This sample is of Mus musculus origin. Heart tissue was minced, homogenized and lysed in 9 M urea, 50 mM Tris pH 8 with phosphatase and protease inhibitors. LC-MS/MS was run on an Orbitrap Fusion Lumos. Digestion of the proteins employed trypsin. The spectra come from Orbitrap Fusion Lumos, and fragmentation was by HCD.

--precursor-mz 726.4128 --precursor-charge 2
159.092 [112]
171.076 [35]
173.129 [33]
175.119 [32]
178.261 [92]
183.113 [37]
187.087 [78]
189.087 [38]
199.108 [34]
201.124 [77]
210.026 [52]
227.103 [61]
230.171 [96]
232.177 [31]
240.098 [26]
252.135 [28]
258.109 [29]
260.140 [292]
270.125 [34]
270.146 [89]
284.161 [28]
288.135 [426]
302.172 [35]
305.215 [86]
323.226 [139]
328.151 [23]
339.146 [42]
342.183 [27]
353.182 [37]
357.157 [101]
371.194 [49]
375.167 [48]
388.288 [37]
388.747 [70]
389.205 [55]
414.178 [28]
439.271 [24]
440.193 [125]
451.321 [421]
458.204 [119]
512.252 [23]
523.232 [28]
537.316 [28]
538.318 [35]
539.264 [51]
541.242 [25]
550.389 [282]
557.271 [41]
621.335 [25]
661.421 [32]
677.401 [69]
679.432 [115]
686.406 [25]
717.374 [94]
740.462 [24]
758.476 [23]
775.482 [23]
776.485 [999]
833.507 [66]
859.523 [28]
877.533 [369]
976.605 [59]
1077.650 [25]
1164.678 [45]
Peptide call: TWSTVTPEVK[TMTpro]
Est. probability: 90%
Calculated mass: 1450.7992 Da
Explained intensity: 72%
Protein match: Titin (Ttn, A2ASS6)
Location: 20533-20542
Measured neutral mass: 1450.811 Da
Order taken from the database: T1-W2
Fragment annotation:
y(1)	451.321
y(2)	550.389
y(3)	679.432
y(4)	776.485
y(5)	877.533
y(5)²⁺	439.271
y(6)	976.605
y(7)	1077.650
y(8)	1164.678
b(2)	288.135
b(3)	375.167
y(3)-H2O	661.421
y(4)-H2O	758.476
y(5)-H2O	859.523
b(2)-H2O	270.125
b(3)-H2O	357.157
b(4)-H2O	458.204
b(5)-H2O	557.271
a(2)	260.140
int ST-H2O	171.076
int TV-CO	173.129
int TV-H2O	183.113
int ST	189.087
int TP	199.108
int TV	201.124
int PE	227.103
int TVT-H2O	284.161
int TVT	302.172
int TPE	328.151
int STVT	389.205
imm(W)	159.092
whole tag	305.215